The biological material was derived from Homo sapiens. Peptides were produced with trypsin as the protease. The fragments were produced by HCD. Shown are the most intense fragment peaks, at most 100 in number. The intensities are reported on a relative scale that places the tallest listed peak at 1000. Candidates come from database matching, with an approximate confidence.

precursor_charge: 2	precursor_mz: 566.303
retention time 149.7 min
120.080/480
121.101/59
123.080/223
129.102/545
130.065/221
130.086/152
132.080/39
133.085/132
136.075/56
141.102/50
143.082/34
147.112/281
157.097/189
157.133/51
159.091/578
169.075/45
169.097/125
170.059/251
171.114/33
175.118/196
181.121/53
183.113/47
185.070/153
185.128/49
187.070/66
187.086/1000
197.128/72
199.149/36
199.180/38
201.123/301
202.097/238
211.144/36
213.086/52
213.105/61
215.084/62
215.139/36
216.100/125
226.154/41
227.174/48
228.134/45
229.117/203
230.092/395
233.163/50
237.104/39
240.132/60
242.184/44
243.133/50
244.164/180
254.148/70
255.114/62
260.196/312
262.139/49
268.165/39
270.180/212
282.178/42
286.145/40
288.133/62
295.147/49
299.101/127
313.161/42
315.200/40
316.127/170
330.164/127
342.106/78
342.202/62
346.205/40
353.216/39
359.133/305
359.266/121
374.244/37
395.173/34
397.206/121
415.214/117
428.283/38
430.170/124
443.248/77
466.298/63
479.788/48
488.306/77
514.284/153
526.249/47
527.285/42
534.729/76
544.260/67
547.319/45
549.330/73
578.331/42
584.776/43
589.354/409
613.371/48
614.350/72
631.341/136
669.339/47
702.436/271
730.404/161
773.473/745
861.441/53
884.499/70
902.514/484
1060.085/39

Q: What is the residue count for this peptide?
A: Peptide length = 9 residues.

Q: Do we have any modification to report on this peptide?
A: Yes. The peptide carries the following: carbamylation on the N-terminus.

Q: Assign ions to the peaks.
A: {"y(1) +K": 147.112, "y(2) +L": 260.196, "y(3) +V": 359.266, "y(4) +E": 488.306, "y(5) +T": 589.354, "y(6) +L": 702.436, "y(7) +A": 773.473, "y(8) +E": 902.514, "b(1) +(carb)-W": 230.092, "b(2) +E": 359.133, "b(3) +A": 430.170, "y(1)-H2O": 129.102, "y(1)-NH3": 130.086, "y(2)-H2O": 242.184, "y(8)-H2O": 884.499, "y(8)-NH3^2": 443.248, "a(1)": 202.097, "int. TEV": 330.164, "int. EVL": 342.202, "int. EALT": 415.214, "immonium W": 159.091}

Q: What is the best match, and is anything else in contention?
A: (carb)-WEALTEVLK - confident, 99%

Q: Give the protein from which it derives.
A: DNA repair endonuclease XPF (ERCC4, Q92889), residues 381 to 389.

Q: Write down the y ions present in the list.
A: y1, y2, y3, y4, y5, y6, y7 and y8.